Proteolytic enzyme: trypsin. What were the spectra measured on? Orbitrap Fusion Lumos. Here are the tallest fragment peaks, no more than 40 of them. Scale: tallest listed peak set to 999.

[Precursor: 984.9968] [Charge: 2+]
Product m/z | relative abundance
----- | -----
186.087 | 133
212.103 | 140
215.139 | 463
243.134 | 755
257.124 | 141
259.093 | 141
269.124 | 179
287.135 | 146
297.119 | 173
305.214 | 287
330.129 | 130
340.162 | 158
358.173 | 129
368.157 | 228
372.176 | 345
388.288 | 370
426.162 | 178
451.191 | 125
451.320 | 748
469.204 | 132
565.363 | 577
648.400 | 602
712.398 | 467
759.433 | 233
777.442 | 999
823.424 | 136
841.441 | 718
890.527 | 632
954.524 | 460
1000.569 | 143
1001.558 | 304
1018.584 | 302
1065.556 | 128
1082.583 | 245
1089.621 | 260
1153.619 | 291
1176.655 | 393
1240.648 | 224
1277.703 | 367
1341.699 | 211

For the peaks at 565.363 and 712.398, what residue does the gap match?
The gap comes to 147.035. The residue that fits is methionine (M) with oxidation, residue mass 147.035.

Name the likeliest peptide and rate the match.
LEEAGGATSAQIEM[Oxidation]NK[TMTpro] (0.99)

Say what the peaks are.
186.09 -> internal AGG, 215.14 -> a2, 243.13 -> b2, 257.12 -> internal AGGA, 259.09 -> internal EE, 269.12 -> internal SAQ-H2O, 287.14 -> internal SAQ, 305.21 -> whole tag, 330.13 -> internal EEA, 372.18 -> b3, 451.32 -> y1, 565.36 -> y2, 648.40 -> y3-CH4SO, 712.40 -> y3, 777.44 -> y4-CH4SO, 823.42 -> y4-H2O, 841.44 -> y4, 890.53 -> y5-CH4SO, 954.52 -> y5, 1018.58 -> y6-CH4SO, 1065.56 -> y6-NH3, 1082.58 -> y6, 1089.62 -> y7-CH4SO, 1153.62 -> y7, 1176.66 -> y8-CH4SO, 1240.65 -> y8, 1277.70 -> y9-CH4SO, 1341.70 -> y9

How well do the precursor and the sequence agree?
The expected m/z is 984.9970, making the error -0.2 ppm.

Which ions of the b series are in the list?
b2 and b3.

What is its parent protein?
Myosin-2 (Myh2, G3UW82), residues 1157 to 1172; it is shared, with other genes numbering 2.